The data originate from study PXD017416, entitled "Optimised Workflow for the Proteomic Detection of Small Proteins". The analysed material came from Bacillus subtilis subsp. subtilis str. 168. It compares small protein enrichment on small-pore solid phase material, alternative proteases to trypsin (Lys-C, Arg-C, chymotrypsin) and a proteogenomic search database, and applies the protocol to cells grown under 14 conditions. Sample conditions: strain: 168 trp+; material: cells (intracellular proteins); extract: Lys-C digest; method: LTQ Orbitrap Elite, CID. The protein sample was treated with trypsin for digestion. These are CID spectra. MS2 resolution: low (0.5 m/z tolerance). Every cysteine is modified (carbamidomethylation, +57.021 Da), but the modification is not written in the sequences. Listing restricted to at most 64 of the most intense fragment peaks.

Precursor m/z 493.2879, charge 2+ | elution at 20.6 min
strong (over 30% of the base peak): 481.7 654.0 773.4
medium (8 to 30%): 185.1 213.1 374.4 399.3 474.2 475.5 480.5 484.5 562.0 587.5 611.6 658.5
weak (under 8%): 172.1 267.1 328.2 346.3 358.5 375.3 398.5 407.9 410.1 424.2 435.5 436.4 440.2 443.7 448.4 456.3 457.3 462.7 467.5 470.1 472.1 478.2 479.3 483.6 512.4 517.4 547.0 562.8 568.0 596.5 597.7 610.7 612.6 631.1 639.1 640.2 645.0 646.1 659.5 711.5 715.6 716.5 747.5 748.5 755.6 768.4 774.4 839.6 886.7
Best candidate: VIDAIQAGAK 0.99
Monoisotopic mass: 984.5604 Da
Precursor error: +0.9 ppm
Bond coverage: 6 of 9
Measured neutral mass: 984.561 Da
Peak labels: a2 = 185.1, b2 = 213.1, y4 = 346.3, b4 = 399.3, y5-18 = 456.3, y5-17 = 457.3, y5 = 474.2, prec-18^2 = 484.5, b5 = 512.4, y6 = 587.5, y7 = 658.5, y7 13C = 659.5, b8 = 768.4, y8 = 773.4, y8 13C = 774.4